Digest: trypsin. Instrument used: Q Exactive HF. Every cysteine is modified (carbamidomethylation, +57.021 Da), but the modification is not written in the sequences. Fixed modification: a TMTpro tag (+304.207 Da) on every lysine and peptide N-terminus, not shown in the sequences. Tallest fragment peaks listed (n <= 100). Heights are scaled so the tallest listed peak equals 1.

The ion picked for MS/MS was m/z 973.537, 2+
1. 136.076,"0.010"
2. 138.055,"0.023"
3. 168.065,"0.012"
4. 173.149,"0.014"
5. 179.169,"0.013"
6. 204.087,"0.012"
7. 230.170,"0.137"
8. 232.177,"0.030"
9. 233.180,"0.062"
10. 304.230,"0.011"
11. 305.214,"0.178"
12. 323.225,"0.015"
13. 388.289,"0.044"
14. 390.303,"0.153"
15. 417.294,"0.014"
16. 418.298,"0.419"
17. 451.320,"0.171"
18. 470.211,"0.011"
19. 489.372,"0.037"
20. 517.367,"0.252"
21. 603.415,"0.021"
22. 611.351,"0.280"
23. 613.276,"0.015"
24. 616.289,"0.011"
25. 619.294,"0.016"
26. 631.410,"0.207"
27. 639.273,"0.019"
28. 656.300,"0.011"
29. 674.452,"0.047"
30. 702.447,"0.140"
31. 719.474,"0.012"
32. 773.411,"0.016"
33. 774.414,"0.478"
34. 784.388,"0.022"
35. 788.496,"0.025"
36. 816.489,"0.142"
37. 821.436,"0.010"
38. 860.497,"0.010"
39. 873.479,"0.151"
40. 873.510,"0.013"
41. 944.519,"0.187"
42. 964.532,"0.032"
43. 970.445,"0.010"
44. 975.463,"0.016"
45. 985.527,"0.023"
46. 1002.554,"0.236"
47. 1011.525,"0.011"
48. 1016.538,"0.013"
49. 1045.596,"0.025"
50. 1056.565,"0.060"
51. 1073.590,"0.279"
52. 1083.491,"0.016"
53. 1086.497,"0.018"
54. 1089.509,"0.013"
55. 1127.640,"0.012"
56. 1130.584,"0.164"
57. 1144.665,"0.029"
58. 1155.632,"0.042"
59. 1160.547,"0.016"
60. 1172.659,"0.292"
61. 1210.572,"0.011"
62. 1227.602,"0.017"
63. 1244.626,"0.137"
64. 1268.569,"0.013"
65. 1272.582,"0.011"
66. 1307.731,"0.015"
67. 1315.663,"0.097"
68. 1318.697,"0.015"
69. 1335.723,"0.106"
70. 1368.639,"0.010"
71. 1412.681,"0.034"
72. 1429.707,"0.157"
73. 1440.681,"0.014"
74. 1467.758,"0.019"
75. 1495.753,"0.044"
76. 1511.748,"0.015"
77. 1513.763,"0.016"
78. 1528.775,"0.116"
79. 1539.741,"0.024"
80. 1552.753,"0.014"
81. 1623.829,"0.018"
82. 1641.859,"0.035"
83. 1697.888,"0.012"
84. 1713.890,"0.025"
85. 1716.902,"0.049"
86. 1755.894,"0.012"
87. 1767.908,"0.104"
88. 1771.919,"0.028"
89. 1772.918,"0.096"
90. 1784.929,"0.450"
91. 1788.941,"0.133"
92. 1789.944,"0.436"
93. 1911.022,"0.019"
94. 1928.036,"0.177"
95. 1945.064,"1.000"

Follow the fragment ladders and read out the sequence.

For the precursor at m/z 973.537 in charge state 2+, the neutral mass is 1945.059 Da.

Stepping through the y ions from the C-terminus, beginning from water plus a proton (19.018):
y1 451.320: +432.302 = K(+304.21)
y2 611.351: +160.031 = C(+57.02)
y3 774.414: +163.063 = Y
y4 873.479: +99.065 = V
y5 944.519: +71.040 = A
y ion 1130.584: +186.065 = perhaps W, or A + D, or E + G (order unknown)
y ion 1244.626: +114.042 = N
y ion 1315.663: +71.037 = A
y ion 1429.707: +114.044 = N
y ion 1528.775: +99.068 = V
Gap between the last y ion and the whole peptide (MH+): 417.29 = L/I with the terminal +304.21

Stepping through the b ions from the N-terminus, beginning from a proton (1.007):
b1 418.298: +417.291 = L/I with the terminal +304.21
b2 517.367: +99.069 = V
b3 631.410: +114.043 = N
b4 702.447: +71.037 = A
b5 816.489: +114.042 = N
b6 873.510: +57.021 = G
b7 1002.554: +129.044 = E
b8 1073.590: +71.036 = A
b9 1172.659: +99.069 = V
b10 1335.723: +163.064 = Y
b11 1495.753: +160.030 = C(+57.02)
Gap from the last b ion to MH+ - H2O: 432.30 = K(+304.21)

The sequence assigned to this spectrum is LVNANGEAVYCK, and its computed mass is 1945.059 Da. The mass differences alone cannot distinguish L from I.

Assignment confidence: firm, 99%
Fragment assignments: 136.08: imm Y, 305.21: tag ion, 390.30: a1, 418.30: b1, 451.32: y1, 489.37: a2, 517.37: b2, 603.42: a3, 611.35: y2, 631.41: b3, 674.45: a4, 702.45: b4, 774.41: y3, 788.50: a5, 816.49: b5, 873.48: y4, 873.51: b6, 944.52: y5, 964.53: prec-H2O²⁺, 985.53: b7-NH3, 1002.55: b7, 1045.60: a8, 1056.57: b8-NH3, 1073.59: b8, 1130.58: y7, 1144.67: a9, 1155.63: b9-NH3, 1172.66: b9, 1227.60: y8-NH3, 1244.63: y8, 1307.73: a10, 1315.66: y9, 1318.70: b10-NH3, 1335.72: b10, 1412.68: y10-NH3, 1429.71: y10, 1467.76: a11, 1495.75: b11, 1511.75: y11-NH3, 1528.78: y11